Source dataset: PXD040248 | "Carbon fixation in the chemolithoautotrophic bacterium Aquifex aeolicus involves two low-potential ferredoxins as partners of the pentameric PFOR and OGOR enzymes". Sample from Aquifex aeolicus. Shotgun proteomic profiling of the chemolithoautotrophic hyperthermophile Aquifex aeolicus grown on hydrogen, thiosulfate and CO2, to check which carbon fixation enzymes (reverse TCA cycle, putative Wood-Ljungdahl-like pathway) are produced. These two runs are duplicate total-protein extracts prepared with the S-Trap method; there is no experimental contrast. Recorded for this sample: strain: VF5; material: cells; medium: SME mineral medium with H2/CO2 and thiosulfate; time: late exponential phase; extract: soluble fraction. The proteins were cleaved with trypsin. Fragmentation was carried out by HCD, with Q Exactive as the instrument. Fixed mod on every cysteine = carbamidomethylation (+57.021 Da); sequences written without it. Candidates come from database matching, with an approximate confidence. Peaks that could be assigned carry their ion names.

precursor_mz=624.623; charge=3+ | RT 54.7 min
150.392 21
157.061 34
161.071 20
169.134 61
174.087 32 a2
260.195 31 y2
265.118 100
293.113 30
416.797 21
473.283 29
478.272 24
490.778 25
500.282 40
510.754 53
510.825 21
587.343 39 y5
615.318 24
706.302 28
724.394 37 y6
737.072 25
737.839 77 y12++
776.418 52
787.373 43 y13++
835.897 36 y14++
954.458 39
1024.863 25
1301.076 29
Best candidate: NSPVYDDYGHHPTEIK [90%]
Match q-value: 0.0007